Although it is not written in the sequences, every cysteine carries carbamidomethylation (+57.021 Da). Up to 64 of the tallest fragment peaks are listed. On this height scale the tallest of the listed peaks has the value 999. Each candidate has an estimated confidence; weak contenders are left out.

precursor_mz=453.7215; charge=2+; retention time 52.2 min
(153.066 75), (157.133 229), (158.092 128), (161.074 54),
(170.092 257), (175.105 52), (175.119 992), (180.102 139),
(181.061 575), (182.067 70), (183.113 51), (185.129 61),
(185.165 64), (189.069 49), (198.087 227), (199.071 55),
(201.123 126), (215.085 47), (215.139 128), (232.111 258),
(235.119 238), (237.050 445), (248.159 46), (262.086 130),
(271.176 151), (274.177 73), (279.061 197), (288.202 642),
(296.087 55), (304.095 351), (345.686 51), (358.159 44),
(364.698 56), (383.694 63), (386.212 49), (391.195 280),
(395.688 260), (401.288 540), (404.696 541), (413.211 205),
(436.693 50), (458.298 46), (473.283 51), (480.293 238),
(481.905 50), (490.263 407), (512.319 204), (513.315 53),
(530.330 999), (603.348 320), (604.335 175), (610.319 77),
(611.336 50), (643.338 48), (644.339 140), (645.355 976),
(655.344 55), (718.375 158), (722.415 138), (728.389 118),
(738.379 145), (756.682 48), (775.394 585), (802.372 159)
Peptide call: MGDIVTDR
Confidence: high
PTMs: none | Error: +0.9 ppm | Bond coverage: 6 of 7 | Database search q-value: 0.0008 | Source protein: DNA topoisomerase 1 (topA, Q9HZJ5) | Residues: 527-534 | Precursor neutral mass: 905.428 Da | Order not shown by the fragments: T6-D7
Explained peaks:
* 158.092 = y1-17
* 161.074 = a2
* 175.119 = y1
* 189.069 = b2
* 304.095 = b3
* 391.195 = y3
* 490.263 = y4
* 603.348 = y5
* 718.375 = y6
* 775.394 = y7

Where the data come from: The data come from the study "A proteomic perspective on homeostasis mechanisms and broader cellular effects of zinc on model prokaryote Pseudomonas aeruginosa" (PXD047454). Species sampled: Pseudomonas aeruginosa PAO1. The proteins were cleaved with trypsin. Instrument of acquisition: Q Exactive.